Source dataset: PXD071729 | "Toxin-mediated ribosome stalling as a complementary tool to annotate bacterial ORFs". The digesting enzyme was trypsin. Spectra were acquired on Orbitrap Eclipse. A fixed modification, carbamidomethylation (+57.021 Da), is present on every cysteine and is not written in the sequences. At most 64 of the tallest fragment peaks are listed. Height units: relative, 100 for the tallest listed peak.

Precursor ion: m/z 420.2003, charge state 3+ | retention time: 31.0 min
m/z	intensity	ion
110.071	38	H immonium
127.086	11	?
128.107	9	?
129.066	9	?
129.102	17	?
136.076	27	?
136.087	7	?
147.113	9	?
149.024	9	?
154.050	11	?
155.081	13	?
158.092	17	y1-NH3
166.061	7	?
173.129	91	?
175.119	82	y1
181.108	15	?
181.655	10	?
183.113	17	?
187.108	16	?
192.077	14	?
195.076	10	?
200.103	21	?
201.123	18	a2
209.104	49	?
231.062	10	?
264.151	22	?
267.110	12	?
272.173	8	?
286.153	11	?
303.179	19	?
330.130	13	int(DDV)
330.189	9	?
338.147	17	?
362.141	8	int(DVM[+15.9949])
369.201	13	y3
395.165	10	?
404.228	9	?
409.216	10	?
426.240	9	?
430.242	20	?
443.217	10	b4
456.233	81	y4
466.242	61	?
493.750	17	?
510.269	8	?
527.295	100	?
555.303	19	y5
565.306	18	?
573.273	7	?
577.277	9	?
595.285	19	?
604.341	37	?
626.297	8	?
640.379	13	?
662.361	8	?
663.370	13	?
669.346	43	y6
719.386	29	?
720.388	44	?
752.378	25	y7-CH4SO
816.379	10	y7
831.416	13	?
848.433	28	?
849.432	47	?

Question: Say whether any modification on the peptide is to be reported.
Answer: Yes, list oxidation on M5.

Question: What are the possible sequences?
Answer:
1. IDDVM[+15.9949]NVSGHR, secure, 99%